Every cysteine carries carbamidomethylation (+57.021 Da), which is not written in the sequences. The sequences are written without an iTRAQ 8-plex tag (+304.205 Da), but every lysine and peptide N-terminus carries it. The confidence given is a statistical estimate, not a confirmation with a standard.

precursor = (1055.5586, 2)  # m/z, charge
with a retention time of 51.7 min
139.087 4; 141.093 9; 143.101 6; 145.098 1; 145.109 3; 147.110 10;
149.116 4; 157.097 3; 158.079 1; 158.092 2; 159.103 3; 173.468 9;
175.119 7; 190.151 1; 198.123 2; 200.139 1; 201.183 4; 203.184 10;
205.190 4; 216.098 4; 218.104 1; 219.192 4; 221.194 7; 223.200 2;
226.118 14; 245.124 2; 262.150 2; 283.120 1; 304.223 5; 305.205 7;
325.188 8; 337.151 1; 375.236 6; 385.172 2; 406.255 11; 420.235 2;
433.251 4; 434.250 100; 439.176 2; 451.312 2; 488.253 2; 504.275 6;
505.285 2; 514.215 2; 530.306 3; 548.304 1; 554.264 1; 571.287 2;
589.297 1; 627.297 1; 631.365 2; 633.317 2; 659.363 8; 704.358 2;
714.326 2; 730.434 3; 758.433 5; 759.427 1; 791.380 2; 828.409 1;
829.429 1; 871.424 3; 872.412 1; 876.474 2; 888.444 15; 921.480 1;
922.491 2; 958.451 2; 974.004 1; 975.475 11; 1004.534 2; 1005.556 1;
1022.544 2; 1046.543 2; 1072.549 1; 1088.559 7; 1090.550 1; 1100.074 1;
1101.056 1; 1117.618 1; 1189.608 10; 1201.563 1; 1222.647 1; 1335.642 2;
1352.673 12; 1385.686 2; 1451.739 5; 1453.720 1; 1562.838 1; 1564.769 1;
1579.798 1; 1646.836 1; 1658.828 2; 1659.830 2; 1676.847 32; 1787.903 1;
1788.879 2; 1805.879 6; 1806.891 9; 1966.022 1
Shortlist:
  EPQVYTLSPSAEELSR, strong
Mods: only the fixed ones
Chemical formula: C85[13C]7H148N23[15N]O32
Monoisotopic mass: 2109.0897 Da
Precursor mass error: +6.1 ppm
Share of listed intensity explained: 63%
Bond coverage: 15 of 15
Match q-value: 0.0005
Residues the ladder does not order: none
Peak identities: {"y1 +R": 175.119, "y2 +S": 262.150, "y3 +L": 375.236, "y4 +E": 504.275, "y5 +E": 633.317, "y6 +A": 704.358, "y7 +S": 791.380, "y8 +P": 888.444, "y9 +S": 975.475, "y10 +L": 1088.559, "y11 +T": 1189.608, "y12 +Y": 1352.673, "y13 +V": 1451.739, "y14 +Q": 1579.798, "y15 +P": 1676.847, "b1 +E": 434.250, "b3 +PQ": 659.363, "b4 +V": 758.433, "b6 +YT": 1022.544, "b8 +LS": 1222.647, "y1-NH3": 158.092, "y2-NH3": 245.124, "y8-NH3": 871.424, "y9-NH3": 958.451, "y12-NH3": 1335.642, "y15-H2O": 1658.828, "y15-NH3": 1659.830, "b6-H2O": 1004.534, "b7-H2O": 1117.618, "a1": 406.255, "a3": 631.365, "precursor-H2O++": 1046.543, "internal PQ-CO": 198.123, "internal PQ": 226.118, "internal PQV": 325.188, "internal PSAE": 385.172, "internal PQVY": 488.253, "internal PSAEE": 514.215, "internal PQVYT": 589.297, "internal PSAEEL": 627.297}

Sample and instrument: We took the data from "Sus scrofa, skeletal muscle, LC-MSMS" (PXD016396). Material from Sus scrofa domesticus was analysed. Sample details: run type: fraction series; strain: Duroc x Landrace x Large White crossbred; material: longissimus dorsi skeletal muscle; multiplexed diets: control (1.31% lysine), lysine deficiency (0.83% lysine), lysine rescue, pooled reference; fraction: 10. Protease for the digest: trypsin. The peptide ions were fragmented by HCD; the mass spectrometer was Orbitrap Fusion.